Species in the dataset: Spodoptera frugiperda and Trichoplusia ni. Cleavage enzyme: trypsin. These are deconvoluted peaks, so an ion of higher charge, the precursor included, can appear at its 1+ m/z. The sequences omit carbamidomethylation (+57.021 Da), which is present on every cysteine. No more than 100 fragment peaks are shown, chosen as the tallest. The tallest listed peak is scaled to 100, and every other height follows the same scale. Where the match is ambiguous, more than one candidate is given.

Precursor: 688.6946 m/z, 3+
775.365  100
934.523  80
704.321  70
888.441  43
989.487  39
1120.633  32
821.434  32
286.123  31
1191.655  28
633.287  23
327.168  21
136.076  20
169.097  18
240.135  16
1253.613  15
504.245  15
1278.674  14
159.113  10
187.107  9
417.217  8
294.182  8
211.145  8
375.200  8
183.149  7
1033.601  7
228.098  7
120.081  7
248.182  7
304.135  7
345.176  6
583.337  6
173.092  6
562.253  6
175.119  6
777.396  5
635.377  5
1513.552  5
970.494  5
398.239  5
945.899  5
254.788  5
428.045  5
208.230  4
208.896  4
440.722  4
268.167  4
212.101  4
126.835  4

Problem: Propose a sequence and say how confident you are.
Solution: ATMLLAPLTYTLAAEEAER
Conf.: almost certain, 99%

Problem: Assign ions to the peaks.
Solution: Imm-Y (136.076); int AP (169.097); b2 (173.092); y1 (175.119); int PL-CO (183.149); int PL (211.145); b3-H2O (286.123); b3 (304.135); y3 (375.200); b4 (417.217); y4 (504.245); b6-H2O (583.337); y5 (633.287); y6 (704.321); y7 (775.365); y8 (888.441); y9 (989.487); y11 (1253.613)

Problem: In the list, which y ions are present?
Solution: y1, y3, y4, y5, y6, y7, y8, y9 and y11.